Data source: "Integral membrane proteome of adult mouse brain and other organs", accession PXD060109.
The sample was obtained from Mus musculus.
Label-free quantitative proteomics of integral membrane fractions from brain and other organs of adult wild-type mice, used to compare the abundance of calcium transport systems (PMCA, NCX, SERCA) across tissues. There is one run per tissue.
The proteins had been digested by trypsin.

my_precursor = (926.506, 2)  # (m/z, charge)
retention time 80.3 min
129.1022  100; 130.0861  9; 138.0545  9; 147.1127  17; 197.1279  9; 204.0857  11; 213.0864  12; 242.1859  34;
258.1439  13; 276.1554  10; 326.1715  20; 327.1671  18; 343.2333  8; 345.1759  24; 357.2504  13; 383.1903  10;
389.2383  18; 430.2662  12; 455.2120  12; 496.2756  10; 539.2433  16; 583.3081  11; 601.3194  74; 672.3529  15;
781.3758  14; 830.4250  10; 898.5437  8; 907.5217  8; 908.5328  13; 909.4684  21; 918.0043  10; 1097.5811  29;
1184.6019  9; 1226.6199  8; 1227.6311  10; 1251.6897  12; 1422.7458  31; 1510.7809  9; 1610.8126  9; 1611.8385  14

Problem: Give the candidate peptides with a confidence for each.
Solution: LKTSPVEGLPGTAPDLEK - near certain

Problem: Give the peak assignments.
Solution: 129.1022 [y(1)-H2O] | 601.3194 [y(5)] | 242.1859 [b(2)] | 1422.7458 [y(14)] | 1097.5811 [y(11)] | 909.4684 [y(9)-H2O] | 326.1715 [int PVE] | 327.1671 [int PGTA] | 389.2383 [y(3)] | 147.1127 [y(1)] | 539.2433 [int PGTAPD] | 672.3529 [y(6)] | 258.1439 [y(2)-H2O] | 1251.6897 [b(13)] | 455.2120 [int PDLE] | 430.2662 [b(4)] | 213.0864 [int PD] | 583.3081 [y(5)-H2O] | 1227.6311 [y(12) iso1] | 383.1903 [int PVEG] | 830.4250 [y(8)] | 276.1554 [y(2)] | 496.2756 [int PVEGL] | 197.1279 [int PV] | 1610.8126 [y(16)] | 130.0861 [y(1)-NH3] | 343.2333 [b(3)] | 907.5217 [b(9)-H2O] | 1226.6199 [y(12)]

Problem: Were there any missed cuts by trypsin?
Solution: 1 (after K2).

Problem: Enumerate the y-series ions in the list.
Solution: y1, y2, y3, y5, y6, y8, y11, y12, y14 and y16.